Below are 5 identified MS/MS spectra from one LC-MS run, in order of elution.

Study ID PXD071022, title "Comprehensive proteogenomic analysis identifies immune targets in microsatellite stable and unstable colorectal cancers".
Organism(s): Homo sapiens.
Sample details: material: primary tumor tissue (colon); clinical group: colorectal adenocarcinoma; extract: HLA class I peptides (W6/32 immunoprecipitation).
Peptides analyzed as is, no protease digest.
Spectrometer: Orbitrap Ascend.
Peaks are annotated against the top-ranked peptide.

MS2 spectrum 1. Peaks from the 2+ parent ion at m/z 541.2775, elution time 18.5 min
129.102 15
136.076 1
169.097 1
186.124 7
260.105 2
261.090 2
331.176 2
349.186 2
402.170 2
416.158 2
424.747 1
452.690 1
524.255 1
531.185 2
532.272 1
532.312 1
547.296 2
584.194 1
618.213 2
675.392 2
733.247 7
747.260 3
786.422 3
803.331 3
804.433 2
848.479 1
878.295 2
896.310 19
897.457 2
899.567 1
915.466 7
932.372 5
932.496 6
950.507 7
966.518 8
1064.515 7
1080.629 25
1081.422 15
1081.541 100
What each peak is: 966.518: y7; 547.296: b4; 675.392: b5 +K; 804.433: b6 +E; 932.496: b7 +Q; 260.105: y2-H2O; 261.090: y2-NH3; 786.422: b6-H2O; 915.466: b7-NH3; 532.272: prec-H2O++; 1081.541: prec
First choice: DRFKKEQM - highly likely, 90%
Chemical formula: C46H76N14O14S | Cleavages seen: 5 of 7 | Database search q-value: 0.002 | Observed mass: 1080.540 Da | Residues whose order the peaks leave open: R2-K4
Likely also present: GKYSDDHEM (2+, m/z 541.22): 186.124: b2; 349.186: b3; 416.158: y3; 531.185: y4; 733.247: y6; 803.331: b7; 896.310: y7; 932.372: b8

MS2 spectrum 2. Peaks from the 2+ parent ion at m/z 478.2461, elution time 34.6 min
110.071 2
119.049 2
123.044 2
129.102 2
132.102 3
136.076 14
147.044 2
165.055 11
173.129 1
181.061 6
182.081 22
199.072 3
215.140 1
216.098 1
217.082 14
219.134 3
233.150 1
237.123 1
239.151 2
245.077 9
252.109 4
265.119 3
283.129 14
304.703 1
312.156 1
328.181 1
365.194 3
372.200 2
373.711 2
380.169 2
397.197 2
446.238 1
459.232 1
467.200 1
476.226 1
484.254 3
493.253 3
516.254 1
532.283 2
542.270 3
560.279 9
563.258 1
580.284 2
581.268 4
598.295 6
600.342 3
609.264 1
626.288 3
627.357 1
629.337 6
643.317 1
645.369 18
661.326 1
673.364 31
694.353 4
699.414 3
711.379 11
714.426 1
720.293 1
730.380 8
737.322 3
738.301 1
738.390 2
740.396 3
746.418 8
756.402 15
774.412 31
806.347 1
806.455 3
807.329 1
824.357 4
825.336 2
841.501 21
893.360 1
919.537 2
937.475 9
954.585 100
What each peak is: 182.081: y1 +Y; 283.129: y2 +T; 740.396: y6; 216.098: b2 +SQ; 372.200: b3 +R; 459.232: b4 +S; 560.279: b5 +T; 673.364: b6 +L; 774.412: b7 +T; 265.119: y2-H2O; 199.072: b2-NH3; 542.270: b5-H2O; 328.181: b6-H2O++; 756.402: b7-H2O; 532.283: a5; 645.369: a6; 746.418: a7; 136.076: Imm-Y
First choice: SQRSTLTY - almost certain, 99%
Chemical formula: C40H66N12O15 | Cleavages seen: 6 of 7 | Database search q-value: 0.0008 | Observed mass: 954.478 Da | Residues whose order the peaks leave open: S1-Q2
Likely also present: DEINHQSL (2+, m/z 478.23): 132.102: y1; 219.134: y2; 245.077: b2; 484.254: y4; 598.295: y5; 609.264: b5; 711.379: y6; 737.322: b6; 824.357: b7

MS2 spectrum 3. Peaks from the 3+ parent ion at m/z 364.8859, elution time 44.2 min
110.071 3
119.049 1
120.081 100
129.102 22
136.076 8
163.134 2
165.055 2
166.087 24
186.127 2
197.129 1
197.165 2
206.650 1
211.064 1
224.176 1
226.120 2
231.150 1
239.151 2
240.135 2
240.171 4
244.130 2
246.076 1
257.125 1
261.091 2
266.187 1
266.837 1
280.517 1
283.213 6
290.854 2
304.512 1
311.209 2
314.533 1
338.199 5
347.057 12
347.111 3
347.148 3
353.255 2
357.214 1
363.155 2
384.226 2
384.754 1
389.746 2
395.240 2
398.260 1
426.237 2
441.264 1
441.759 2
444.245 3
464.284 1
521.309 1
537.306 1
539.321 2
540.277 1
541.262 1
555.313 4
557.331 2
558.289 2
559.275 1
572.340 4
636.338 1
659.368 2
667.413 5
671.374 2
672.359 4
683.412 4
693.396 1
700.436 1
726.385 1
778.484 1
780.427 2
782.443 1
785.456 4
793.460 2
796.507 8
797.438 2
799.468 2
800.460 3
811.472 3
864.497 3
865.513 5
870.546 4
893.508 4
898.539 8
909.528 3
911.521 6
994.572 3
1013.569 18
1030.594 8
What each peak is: 166.087: y1 +F; 521.309: y4 +KLN; 636.338: y5 +D; 129.102: b2++ +KK; 572.340: b5 +ISD; 700.436: b6 +K; 464.284: b8++ +LN; 240.171: b2-NH3; 353.255: b3-NH3; 555.313: b5-NH3; 683.412: b6-NH3; 398.260: b7-H2O++; 244.130: int(DK); 357.214: int(DKL); 444.245: int(KISD); 120.081: Imm-F
First choice: KKISDKLNF - almost certain, 98%
Chemical formula: C50H85N13O14 | Cleavages seen: 5 of 8 | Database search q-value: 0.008 | Observed mass: 1091.636 Da | Residues whose order the peaks leave open: I3-S4, L7-N8

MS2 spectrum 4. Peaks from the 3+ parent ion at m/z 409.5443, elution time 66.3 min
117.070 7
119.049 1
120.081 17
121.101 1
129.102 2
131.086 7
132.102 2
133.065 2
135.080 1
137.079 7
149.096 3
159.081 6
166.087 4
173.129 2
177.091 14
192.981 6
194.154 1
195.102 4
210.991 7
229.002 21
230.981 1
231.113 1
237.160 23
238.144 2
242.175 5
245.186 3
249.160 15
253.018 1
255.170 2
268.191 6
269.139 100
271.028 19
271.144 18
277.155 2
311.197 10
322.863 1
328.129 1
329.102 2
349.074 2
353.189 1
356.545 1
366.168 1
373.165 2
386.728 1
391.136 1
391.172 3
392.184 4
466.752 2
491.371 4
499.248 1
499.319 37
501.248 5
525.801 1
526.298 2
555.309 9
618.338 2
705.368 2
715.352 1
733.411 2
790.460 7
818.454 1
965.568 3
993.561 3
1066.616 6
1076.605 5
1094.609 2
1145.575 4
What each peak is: 166.087: y1 +F; 618.338: b5; 705.368: b6 +S; 353.189: b6++; 818.454: b7 +L; 466.752: b8++ +N; 790.460: a7; 120.081: Imm-F
First choice: RKFADSLNEF - highly likely, 90%
Chemical formula: C55H83N15O17 | Cleavages seen: 5 of 9 | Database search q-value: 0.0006 | Observed mass: 1225.611 Da | Residues whose order the peaks leave open: R1-D5

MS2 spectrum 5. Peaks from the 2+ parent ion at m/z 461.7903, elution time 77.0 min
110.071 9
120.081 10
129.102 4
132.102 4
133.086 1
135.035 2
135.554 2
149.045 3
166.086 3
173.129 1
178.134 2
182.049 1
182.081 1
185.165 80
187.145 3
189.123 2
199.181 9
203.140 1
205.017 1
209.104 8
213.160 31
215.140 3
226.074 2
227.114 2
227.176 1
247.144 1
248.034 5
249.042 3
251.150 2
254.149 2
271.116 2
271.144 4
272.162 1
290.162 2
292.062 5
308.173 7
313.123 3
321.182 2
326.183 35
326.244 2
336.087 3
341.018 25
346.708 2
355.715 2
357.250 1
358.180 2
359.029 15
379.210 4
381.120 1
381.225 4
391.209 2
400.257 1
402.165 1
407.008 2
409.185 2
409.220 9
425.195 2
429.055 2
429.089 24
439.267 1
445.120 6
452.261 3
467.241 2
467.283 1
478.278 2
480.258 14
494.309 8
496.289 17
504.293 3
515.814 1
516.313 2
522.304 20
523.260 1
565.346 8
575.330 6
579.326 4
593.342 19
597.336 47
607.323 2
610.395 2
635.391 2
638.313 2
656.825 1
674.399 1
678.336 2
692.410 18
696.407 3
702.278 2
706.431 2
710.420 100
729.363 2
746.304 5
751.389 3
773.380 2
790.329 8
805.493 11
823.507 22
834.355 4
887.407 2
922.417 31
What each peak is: 189.123: y2 +AV; 326.183: y3 +H; 439.267: y4 +L; 496.289: y5 +G; 597.336: y6 +T; 710.420: y7 +L; 355.715: y7++; 823.507: y8 +L; 213.160: b2 +VL; 326.244: b3 +L; 805.493: b8; 308.173: y3-H2O; 579.326: y6-H2O; 692.410: y7-H2O; 346.708: y7-H2O++; 185.165: a2; 187.145: int(LT-CO); 199.181: int(LL-CO); 209.104: int(HA); 215.140: int(LT); 227.176: int(LL); 251.150: int(LH); 254.149: int(LTG-H2O); 272.162: int(LTG); 379.210: int(GLHA); 409.220: int(TGLH); 110.071: Imm-H
First choice: VLLTGLHAV - almost certain, 99%
Chemical formula: C43H75N11O11 | Cleavages seen: 8 of 8 | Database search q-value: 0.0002 | Observed mass: 921.566 Da | Residues whose order the peaks leave open: none